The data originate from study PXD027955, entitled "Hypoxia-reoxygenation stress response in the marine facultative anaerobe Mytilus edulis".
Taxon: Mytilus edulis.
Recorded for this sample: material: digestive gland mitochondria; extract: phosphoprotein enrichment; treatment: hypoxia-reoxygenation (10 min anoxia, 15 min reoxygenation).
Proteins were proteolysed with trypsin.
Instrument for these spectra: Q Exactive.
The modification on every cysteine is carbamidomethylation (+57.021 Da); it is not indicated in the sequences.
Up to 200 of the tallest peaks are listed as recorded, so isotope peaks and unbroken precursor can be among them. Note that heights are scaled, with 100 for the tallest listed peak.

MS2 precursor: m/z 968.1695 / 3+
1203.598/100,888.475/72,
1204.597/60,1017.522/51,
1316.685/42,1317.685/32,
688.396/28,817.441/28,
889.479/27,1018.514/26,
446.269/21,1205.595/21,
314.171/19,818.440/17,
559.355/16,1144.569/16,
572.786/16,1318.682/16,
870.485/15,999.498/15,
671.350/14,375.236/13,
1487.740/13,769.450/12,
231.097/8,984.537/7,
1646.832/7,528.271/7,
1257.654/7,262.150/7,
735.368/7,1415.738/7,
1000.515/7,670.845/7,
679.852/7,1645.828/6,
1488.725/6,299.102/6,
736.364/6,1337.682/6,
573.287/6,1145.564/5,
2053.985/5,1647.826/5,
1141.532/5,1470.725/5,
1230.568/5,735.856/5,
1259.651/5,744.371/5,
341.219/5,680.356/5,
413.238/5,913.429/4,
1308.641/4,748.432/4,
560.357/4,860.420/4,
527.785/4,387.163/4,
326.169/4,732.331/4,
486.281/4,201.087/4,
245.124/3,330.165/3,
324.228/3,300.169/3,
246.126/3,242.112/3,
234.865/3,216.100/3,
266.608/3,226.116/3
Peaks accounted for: 262.150 is y2 +SR, 375.236 is y3 +L, 446.269 is y4 +A, 559.355 is y5 +I, 688.396 is y6 +E, 817.441 is y7 +E, 888.475 is y8 +A, 1017.522 is y9 +E, 1203.598 is y10 +W, 1316.685 is y11 +I, 1415.738 is y12 +V, 1645.828 is y14 +TE, 314.171 is b3 +ALE, 413.238 is b4 +V, 528.271 is b5 +D, 769.450 is b7 +KL, 870.485 is b8 +T, 984.537 is b9 +N, 1144.569 is b10 +C, 572.786 is b10^2, 1257.654 is b11 +I, 679.852 is b12^2 +T, 1487.740 is b13 +E, 744.371 is b13^2, 245.124 is y2-NH3, 999.498 is y9-H2O, 670.845 is b12-H2O^2, 671.350 is b12-NH3^2, 1470.725 is b13-NH3, 735.368 is b13-H2O^2, 735.856 is b13-NH3^2, 201.087 is EA internal, 231.097 is TE internal, 300.169 is IW internal, 330.165 is TEV internal, 387.163 is WEA internal, 560.357 is y5 13C, 573.287 is b10^2 13C, 680.356 is b12^2 13C, 736.364 is b13-NH3^2 13C, 818.440 is y7 13C, 889.479 is y8 13C, 1145.564 is b10 13C, 1204.597 is y10 13C, 1205.595 is y10 13C2, 1317.685 is y11 13C, 1318.682 is y11 13C2, 1646.832 is y14 13C, 1647.826 is y14 13C2
Shortlist:
  ALEVDKLTNCITEVIWEAEEIALSR [firm, 99%]
Modified residues: only the fixed ones
Calculated monoisotopic mass: 2901.4794 Da
Backbone bonds with an ion: 20 of 24
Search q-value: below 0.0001
Neutral mass: 2901.487 Da